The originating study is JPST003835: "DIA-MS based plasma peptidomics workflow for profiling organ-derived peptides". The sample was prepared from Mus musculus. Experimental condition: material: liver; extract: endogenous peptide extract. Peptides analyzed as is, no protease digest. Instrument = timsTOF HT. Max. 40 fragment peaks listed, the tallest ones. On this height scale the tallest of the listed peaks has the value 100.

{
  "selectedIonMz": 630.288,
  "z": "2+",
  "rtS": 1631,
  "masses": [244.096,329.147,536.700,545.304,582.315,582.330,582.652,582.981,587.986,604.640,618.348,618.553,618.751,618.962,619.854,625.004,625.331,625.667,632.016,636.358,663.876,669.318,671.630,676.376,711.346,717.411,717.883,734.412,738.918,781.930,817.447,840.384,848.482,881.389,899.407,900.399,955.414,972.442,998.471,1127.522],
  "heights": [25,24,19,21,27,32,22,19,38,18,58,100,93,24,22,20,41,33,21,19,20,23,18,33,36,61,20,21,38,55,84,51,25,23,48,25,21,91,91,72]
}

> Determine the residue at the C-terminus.
Asparagine (N)

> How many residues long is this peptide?
It contains 10 residues.

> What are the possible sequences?
TWPHFTEVEN 0.99

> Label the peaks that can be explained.
* 998.471 = b8
* 972.442 = y8
* 1127.522 = b9
* 899.407 = b7
* 711.346 = internal-PHFTEV
* 244.096 = y2-H2O
* 669.318 = b5
* 881.389 = b7-H2O
* 955.414 = y8-NH3

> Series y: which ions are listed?
y8.

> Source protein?
N-acetylmuramoyl-L-alanine amidase (Pglyrp2, Q8VCS0), residues 521 to 530.

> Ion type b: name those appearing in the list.
b5, b7, b8 and b9.